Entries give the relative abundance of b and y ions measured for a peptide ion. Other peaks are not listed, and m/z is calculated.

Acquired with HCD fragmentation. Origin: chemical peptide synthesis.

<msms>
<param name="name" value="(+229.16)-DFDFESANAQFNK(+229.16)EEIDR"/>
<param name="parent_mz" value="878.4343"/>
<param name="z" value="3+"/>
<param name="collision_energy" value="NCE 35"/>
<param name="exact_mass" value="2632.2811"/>
<mass_to_charge>175.12 290.15 345.20 403.23 492.27 509.79 532.27 566.81 607.29 640.35 661.32 704.38 739.89 754.36 796.92 832.43 875.95 883.40 940.47 970.44 986.99 1014.01 1018.57 1041.47 1051.52 1071.52 1116.04 1132.62 1145.05 1155.52 1172.58 1226.55 1230.09 1279.68 1354.61 1407.74 1478.78 1501.68 1592.82 1615.72 1663.86 1750.89</mass_to_charge>
<h>779 80 450 180 120 40 180 40 999 80 90 40 70 360 70 50 140 470 60 250 30 230 50 180 60 60 70 110 120 180 20 100 250 150 80 70 60 30 70 20 40 50</h>
<label>"y1" "y2" "b1" "y3" "b2" "y6(2+)" "y4" "y7(2+)" "b3" "y8(2+)" "y5" "y9(2+)" "y10(2+)" "b4" "y11(2+)" "y12(2+)" "y13(2+)" "b5" "y14(2+)" "b6" "b13(2+)" "y15(2+)" "y6" "b7" "b14(2+)" "y16(2+)" "b15(2+)" "y7" "y17(2+)" "b8" "b16(2+)" "b9" "b17(2+)" "y8" "b10" "y9" "y10" "b11" "y11" "b12" "y12" "y13"</label>
</msms>

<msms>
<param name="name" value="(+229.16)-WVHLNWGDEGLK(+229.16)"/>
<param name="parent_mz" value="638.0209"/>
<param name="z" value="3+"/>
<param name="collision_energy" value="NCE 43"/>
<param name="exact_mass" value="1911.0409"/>
<mass_to_charge>326.69 376.28 383.23 416.25 440.26 489.36 515.32 546.38 619.32 652.38 675.42 765.46 790.45 847.47 879.50 1033.55 1147.59</mass_to_charge>
<h>579 490 80 569 170 120 999 350 10 539 190 60 100 210 50 40 20</h>
<label>"b3(2+)" "y1" "b4(2+)" "b1" "b5(2+)" "y2" "b2" "y3" "b8(2+)" "b3" "y4" "b4" "y5" "y6" "b5" "y7" "y8"</label>
</msms>

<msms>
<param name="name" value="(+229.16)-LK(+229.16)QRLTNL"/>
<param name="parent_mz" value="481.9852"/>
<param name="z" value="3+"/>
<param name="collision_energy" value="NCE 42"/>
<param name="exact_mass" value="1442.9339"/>
<mass_to_charge>132.10 246.14 343.25 350.76 414.79 492.84 551.35 599.91 616.38 656.93 744.44</mass_to_charge>
<h>164 82 295 999 573 49 180 98 49 49 49</h>
<label>"y1" "y2" "b1" "b2(2+)" "b3(2+)" "b4(2+)" "y7(2+)" "b6(2+)" "y5" "b7(2+)" "y6"</label>
</msms>

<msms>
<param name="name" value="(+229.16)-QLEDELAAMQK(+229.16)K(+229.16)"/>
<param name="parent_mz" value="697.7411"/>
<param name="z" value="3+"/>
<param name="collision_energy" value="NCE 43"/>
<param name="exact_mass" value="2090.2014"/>
<mass_to_charge>358.23 367.27 376.28 431.30 471.31 496.82 532.34 567.86 600.36 624.40 688.92 715.38 733.53 746.43 844.42 858.47 861.59 867.50 957.51 992.63 1028.55 1063.67 1099.58 1134.71 1230.62 1247.79</mass_to_charge>
<h>999 70 779 70 290 120 90 100 290 60 80 689 140 50 559 30 90 100 230 70 170 90 130 70 30 30</h>
<label>"b1" "y2(2+)" "y1" "y3(2+)" "b2" "y4(2+)" "y5(2+)" "y6(2+)" "b3" "y7(2+)" "y8(2+)" "b4" "y2" "y9(2+)" "b5" "b11(2+)" "y3" "y11(2+)" "b6" "y4" "b7" "y5" "b8" "y6" "b9" "y7"</label>
</msms>

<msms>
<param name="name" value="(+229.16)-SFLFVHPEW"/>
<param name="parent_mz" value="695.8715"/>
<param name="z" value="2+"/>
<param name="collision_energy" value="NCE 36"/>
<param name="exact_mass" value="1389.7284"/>
<mass_to_charge>205.10 317.20 334.14 431.19 464.27 480.78 529.31 568.25 577.35 593.83 724.42 823.49 960.55</mass_to_charge>
<h>50 40 40 200 120 70 10 20 380 30 999 739 130</h>
<label>"y1" "b1" "y2" "y3" "b2" "b6(2+)" "b7(2+)" "y4" "b3" "b8(2+)" "b4" "b5" "b6"</label>
</msms>

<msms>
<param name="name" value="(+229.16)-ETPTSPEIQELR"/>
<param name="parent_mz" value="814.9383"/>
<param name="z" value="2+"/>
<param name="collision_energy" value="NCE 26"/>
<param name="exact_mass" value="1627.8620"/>
<mass_to_charge>175.12 288.20 359.21 417.25 442.75 460.26 486.26 545.30 557.31 585.31 635.84 658.39 745.39 884.48 971.49 1072.56 1084.57 1169.62 1212.63 1270.66 1341.67 1454.76</mass_to_charge>
<h>380 699 809 50 10 999 30 50 10 40 70 410 390 220 390 50 140 679 70 330 270 100</h>
<label>"y1" "y2" "b1" "y3" "y7(2+)" "b2" "y8(2+)" "y4" "b3" "y10(2+)" "y11(2+)" "y5" "b5" "y7" "b7" "y9" "b8" "y10" "b9" "y11" "b10" "b11"</label>
</msms>

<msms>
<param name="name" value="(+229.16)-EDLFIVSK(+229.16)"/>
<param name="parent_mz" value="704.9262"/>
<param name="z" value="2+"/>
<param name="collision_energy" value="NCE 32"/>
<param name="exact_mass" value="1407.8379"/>
<mass_to_charge>359.21 376.28 463.31 474.24 562.38 587.32 675.46 734.39 822.53 847.48 935.61 946.54 1033.58 1050.64</mass_to_charge>
<h>270 220 569 999 589 420 420 659 420 559 539 400 140 240</h>
<label>"b1" "y1" "y2" "b2" "y3" "b3" "y4" "b4" "y5" "b5" "y6" "b6" "b7" "y7"</label>
</msms>

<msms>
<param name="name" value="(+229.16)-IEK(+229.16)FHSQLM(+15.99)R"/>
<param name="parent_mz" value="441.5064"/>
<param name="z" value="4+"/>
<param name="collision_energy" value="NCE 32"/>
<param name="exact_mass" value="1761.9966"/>
<mass_to_charge>175.12 322.15 325.67 371.90 394.20 400.91 415.28 435.24 443.60 467.73 472.30 481.29 488.82 530.30 557.34 563.30 600.86 650.33 664.89 829.55 976.62</mass_to_charge>
<h>90 20 20 200 30 180 999 160 120 50 10 50 989 40 290 80 60 140 20 20 20</h>
<label>"y1" "y2" "y5(2+)" "b5(3+)" "y6(2+)" "b6(3+)" "b3(2+)" "y3" "b7(3+)" "y7(2+)" "b2" "b8(3+)" "b4(2+)" "b9(3+)" "b5(2+)" "y4" "b6(2+)" "y5" "b7(2+)" "b3" "b4"</label>
</msms>

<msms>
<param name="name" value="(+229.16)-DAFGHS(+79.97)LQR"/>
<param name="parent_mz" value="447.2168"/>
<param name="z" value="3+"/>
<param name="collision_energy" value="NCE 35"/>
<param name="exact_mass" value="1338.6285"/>
<mass_to_charge>175.12 303.18 345.20 360.66 379.20 389.17 416.23 462.69 498.23 563.30 583.26 620.32</mass_to_charge>
<h>370 140 290 220 140 60 609 80 20 370 100 999</h>
<label>"y1" "y2" "b1" "y5(2+)" "b5(2+)" "y6(2+)" "b2" "b6(2+)" "y8(2+)" "b3" "y4" "b4"</label>
</msms>

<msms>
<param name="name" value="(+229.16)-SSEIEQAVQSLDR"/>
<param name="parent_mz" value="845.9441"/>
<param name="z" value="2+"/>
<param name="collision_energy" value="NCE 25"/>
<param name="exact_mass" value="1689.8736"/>
<mass_to_charge>175.12 317.20 533.28 646.36 775.40 788.43 903.46 916.48 974.50 1045.53 1073.57 1158.61 1201.63 1374.69 1516.77</mass_to_charge>
<h>999 200 400 200 300 100 200 300 200 200 300 200 200 100 500</h>
<label>"y1" "b1" "b3" "b4" "b5" "y7" "b6" "y8" "b7" "y9" "b8" "y10" "b9" "y12" "b12"</label>
</msms>

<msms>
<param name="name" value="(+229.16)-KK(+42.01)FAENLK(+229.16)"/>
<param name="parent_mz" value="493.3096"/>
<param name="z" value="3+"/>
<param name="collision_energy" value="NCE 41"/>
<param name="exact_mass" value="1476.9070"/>
<mass_to_charge>264.69 338.22 358.27 376.28 489.36 528.37 603.40 675.44 732.45 746.48 803.48 875.52</mass_to_charge>
<h>120 110 20 999 330 779 300 130 140 50 80 30</h>
<label>"b2(2+)" "b3(2+)" "b1" "y1" "y2" "b2" "y3" "b3" "y4" "b4" "y5" "b5"</label>
</msms>

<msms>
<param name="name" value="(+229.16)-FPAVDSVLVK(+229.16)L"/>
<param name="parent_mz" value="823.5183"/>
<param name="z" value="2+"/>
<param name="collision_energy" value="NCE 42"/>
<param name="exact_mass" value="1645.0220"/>
<mass_to_charge>377.24 474.29 489.36 545.33 588.43 644.40 701.51 759.42 800.58 846.46 887.61 945.52 1002.64 1058.61 1101.71 1157.68 1172.75 1269.80</mass_to_charge>
<h>999 80 539 190 340 100 350 280 90 240 170 200 120 170 40 80 30 160</h>
<label>"b1" "b2" "y2" "b3" "y3" "b4" "y4" "b5" "y5" "b6" "y6" "b7" "y7" "b8" "y8" "b9" "y9" "y10"</label>
</msms>

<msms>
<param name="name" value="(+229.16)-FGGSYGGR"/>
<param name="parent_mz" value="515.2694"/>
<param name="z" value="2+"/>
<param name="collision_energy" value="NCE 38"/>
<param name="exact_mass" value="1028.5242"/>
<mass_to_charge>175.12 232.14 289.16 377.24 434.26 452.23 491.28 539.26 578.31 596.28 653.30 741.38 798.40 855.42</mass_to_charge>
<h>969 60 120 370 120 100 270 70 999 140 789 410 410 470</h>
<label>"y1" "y2" "y3" "b1" "b2" "y4" "b3" "y5" "b4" "y6" "y7" "b5" "b6" "b7"</label>
</msms>

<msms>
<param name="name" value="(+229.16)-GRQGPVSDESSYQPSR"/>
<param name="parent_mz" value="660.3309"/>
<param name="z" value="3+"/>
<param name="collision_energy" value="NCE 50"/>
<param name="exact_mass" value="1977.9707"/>
<mass_to_charge>175.12 222.15 262.15 286.18 287.19 314.69 359.20 363.22 412.75 443.29 456.27 487.26 513.78 571.35 578.30 621.82 628.37 650.33 665.33 725.43 737.36 824.39 953.43 1026.55 1068.46 1155.49 1254.56 1351.61</mass_to_charge>
<h>779 220 88 73 147 103 514 147 73 397 73 88 999 29 250 176 59 162 73 59 162 206 220 162 88 162 29 29</h>
<label>"y1" "b2(2+)" "y2" "b3(2+)" "b1" "b4(2+)" "y3" "b5(2+)" "b6(2+)" "b2" "b7(2+)" "y4" "b8(2+)" "b3" "b9(2+)" "b10(2+)" "b4" "y5" "b11(2+)" "b5" "y6" "y7" "y8" "b8" "y9" "y10" "y11" "y12"</label>
</msms>